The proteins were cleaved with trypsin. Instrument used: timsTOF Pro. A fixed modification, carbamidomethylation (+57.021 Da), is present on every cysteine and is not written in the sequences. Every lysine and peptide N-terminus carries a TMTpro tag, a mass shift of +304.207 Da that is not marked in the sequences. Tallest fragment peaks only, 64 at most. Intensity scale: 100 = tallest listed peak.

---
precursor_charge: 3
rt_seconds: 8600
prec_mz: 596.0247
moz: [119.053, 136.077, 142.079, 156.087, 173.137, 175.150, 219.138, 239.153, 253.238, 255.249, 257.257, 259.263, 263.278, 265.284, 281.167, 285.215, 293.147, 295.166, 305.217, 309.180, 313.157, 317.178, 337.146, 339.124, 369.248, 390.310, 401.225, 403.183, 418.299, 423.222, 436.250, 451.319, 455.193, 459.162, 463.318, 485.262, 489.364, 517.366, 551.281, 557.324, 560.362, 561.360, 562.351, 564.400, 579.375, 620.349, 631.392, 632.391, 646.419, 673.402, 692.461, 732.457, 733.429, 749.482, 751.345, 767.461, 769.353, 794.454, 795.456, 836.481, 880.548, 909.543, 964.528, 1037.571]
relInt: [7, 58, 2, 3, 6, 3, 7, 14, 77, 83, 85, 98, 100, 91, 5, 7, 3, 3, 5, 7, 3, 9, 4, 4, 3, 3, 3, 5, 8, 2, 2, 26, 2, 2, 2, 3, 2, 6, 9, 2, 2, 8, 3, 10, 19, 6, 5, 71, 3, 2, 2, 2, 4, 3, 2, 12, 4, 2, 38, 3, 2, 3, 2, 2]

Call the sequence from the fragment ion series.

From precursor m/z 596.0247 and charge 3+, the neutral mass comes to 1785.052 Da.

From a start of water plus a proton (19.018), the y ions read from the C-terminal end:
y1 451.319: +432.301 = K(+304.21)
y2 579.375: +128.056 = Q
y3 692.461: +113.086 = L/I
y4 749.482: +57.021 = G
What is left from the last y ion to MH+: 1036.58 = unidentified residues

b ions, from the N-terminus, starting at a proton (1.007):
b1 418.299: +417.292 = L/I with the terminal +304.21
b2 517.366: +99.067 = V
b3 632.391: +115.025 = D
b4 795.456: +163.065 = Y

b 795.456 plus y 749.482 differs from the neutral mass plus two protons by 242.13 = a mass that would fit E + L/I

Reading, N- to C-terminus: LVDY<gap 242.13>GLQK (unresolved stretches are given as masses). L stands for leucine or isoleucine, which have the same mass.

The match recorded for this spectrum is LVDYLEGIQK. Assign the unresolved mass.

- LE: calculated 242.127, observed 242.13
Peptide mass: 1785.053 Da (calculated).

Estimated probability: 0.99
Explained peaks:
m/z 632.391: b3
m/z 136.077: Imm-Y
m/z 795.456: b4
m/z 451.319: y1
m/z 579.375: y2
m/z 767.461: a4
m/z 418.299: b1
m/z 517.366: b2
m/z 562.351: y2-NH3
m/z 749.482: y4
m/z 732.457: y4-NH3
m/z 692.461: y3